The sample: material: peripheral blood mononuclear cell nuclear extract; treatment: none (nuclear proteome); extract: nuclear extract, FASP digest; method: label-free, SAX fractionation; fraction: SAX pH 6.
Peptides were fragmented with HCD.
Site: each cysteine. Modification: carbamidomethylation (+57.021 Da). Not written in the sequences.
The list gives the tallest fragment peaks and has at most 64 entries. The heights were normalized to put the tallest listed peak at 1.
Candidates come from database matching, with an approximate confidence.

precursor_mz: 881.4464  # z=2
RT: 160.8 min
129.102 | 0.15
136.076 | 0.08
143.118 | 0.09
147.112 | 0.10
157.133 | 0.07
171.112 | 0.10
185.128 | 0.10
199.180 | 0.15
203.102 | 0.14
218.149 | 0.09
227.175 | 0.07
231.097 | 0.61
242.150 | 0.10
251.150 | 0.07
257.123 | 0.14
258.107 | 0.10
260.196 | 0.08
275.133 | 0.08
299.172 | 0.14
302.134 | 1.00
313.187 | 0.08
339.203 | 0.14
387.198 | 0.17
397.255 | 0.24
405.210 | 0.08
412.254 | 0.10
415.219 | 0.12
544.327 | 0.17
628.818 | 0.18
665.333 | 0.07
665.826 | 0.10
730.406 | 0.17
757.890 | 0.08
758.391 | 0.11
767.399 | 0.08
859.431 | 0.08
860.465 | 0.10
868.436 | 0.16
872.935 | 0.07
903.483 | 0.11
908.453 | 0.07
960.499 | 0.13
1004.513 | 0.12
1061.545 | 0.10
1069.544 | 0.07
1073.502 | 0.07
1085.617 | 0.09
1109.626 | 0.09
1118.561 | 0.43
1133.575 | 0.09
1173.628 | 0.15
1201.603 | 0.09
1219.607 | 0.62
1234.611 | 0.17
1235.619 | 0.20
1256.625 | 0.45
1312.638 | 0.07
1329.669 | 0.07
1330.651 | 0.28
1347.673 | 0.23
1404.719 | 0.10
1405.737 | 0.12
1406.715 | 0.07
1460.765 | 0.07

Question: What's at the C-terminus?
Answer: Lysine, symbol K.

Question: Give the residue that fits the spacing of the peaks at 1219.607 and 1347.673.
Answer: It works out to 128.066, which fits glutamine (Q) (residue mass 128.059).

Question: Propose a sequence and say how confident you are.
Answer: TEALQTGTTEWFHLK [almost certain, 99%]

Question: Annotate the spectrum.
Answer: 147.11 y1; 260.20 y2; 397.26 y3; 544.33 y4; 730.41 y5; 960.50 y7; 1061.55 y8; 1118.56 y9; 1219.61 y10; 1347.67 y11; 1460.77 y12; 231.10 b2; 302.13 b3; 415.22 b4; 129.10 y1-H2O; 1201.60 y10-H2O; 1329.67 y11-H2O; 1330.65 y11-NH3; 665.33 y11-H2O^2+; 665.83 y11-NH3^2+; 757.89 y13-NH3^2+; 203.10 a2; 872.94 parent-NH3^2+; 157.13 int AL-CO; 185.13 int AL; 242.15 int LQ; 251.15 int HL; 313.19 int ALQ; 758.39 y13-NH3^2+ M+1